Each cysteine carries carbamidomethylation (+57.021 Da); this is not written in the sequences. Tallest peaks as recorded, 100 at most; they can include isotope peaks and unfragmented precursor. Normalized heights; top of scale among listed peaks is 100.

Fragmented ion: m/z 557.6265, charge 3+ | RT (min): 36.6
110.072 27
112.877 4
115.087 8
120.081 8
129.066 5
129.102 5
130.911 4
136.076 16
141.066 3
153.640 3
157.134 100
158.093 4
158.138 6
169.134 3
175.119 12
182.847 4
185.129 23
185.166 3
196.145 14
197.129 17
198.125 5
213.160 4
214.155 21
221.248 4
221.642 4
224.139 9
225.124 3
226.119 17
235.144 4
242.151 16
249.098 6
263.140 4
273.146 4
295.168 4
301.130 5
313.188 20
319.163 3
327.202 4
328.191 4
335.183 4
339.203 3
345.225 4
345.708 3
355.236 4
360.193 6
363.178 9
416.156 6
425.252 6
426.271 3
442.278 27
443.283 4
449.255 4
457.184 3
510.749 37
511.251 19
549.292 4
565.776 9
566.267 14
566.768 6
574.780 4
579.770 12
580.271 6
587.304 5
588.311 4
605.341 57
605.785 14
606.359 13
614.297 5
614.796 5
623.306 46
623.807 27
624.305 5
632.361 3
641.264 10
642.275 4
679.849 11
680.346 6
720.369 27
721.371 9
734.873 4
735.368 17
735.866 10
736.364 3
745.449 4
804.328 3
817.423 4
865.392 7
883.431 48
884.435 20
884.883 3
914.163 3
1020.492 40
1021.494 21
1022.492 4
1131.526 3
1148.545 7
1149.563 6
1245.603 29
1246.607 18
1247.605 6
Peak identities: y1 175.119, y3 345.225, y4 442.278, y4++ 221.642, y5 605.341, y6 720.369, y7 883.431, y8 1020.492, y8++ 510.749, y9 1148.545, y9++ 574.780, y10 1245.603, y10++ 623.306, y11++ 679.849, b2 185.129, b3 313.188, b4 426.271, y1-NH3 158.093, y4-NH3 425.252, y9-NH3 1131.526, y9-H2O++ 565.776, y9-NH3++ 566.267, y10-H2O++ 614.297, y10-NH3++ 614.796, y12-H2O++ 734.873, y12-NH3++ 735.368, a2 157.134, internal PQ-CO 198.125, internal IQ-CO 214.155, internal PQ 226.119, internal IQ 242.151, internal HY 301.130, internal QLP 339.203, internal IQL 355.236, internal PQH 363.178, internal HYD 416.156, internal PQHYDY 804.328, imm H 110.072, imm Y 136.076, a2 iso1 158.138, y4 iso1 443.283, y8++ iso1 511.251, y9-NH3++ iso1 566.768, y10++ iso1 623.807, y10++ iso2 624.305, y11++ iso1 680.346, y6 iso1 721.371, y12-NH3++ iso1 735.866, y12-NH3++ iso2 736.364, y7 iso1 884.435, y8 iso1 1021.494, y8 iso2 1022.492, y10 iso1 1246.607, y10 iso2 1247.605
Peptide call: AIQLPQHYDYPGLR, probability 0.99
Calculated mass: 1669.8576 Da; Bond coverage: 11 of 13; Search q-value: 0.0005

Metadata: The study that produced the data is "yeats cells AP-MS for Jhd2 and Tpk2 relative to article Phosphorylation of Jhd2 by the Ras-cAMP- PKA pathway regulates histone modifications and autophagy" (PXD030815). The sample comes from Saccharomyces cerevisiae. Recorded for this sample: material: affinity-purified protein complexes from cell lysate; medium: YPD rich medium; time: grown to OD600 1.0; extract: anti-FLAG or IgG bead affinity purification, on-bead trypsin digest. The digestion used trypsin. Acquired on Q Exactive HF with HCD.